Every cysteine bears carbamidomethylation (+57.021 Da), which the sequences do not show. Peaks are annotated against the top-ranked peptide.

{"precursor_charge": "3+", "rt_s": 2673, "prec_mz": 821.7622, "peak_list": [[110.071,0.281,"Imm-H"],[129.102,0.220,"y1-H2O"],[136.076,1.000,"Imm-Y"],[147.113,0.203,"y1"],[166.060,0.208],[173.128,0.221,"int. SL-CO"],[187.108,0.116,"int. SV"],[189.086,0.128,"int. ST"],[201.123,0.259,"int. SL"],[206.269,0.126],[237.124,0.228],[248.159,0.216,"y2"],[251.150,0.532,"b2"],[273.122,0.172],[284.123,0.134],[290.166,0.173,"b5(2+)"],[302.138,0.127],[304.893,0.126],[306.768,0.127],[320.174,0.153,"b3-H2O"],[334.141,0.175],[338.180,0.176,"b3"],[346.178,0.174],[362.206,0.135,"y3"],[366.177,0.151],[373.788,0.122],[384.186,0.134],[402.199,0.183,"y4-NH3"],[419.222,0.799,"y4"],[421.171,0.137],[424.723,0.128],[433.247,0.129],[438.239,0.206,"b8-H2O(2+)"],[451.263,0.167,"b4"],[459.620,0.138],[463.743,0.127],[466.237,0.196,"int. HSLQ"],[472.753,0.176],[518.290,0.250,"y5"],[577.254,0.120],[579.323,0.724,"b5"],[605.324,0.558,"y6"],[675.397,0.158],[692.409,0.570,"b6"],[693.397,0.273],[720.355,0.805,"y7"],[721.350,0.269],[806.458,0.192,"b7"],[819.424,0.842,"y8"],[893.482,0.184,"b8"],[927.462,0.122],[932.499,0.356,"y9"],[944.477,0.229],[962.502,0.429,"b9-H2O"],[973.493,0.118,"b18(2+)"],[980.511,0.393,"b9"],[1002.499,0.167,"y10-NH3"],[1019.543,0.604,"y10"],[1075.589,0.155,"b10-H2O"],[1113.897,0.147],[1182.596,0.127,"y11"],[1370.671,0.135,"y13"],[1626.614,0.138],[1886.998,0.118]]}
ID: IHSLQINSSLSTYSLVDSVGNTK
Match confidence: secure
Modifications: none | Mass error: -0.2 ppm | Cleavages seen: 20 of 22 | Order not shown by the fragments: I1-H2, S11-T12

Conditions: Sample conditions: run type: standard. Fragmentation was carried out by HCD. Sample: chemically synthesised peptides.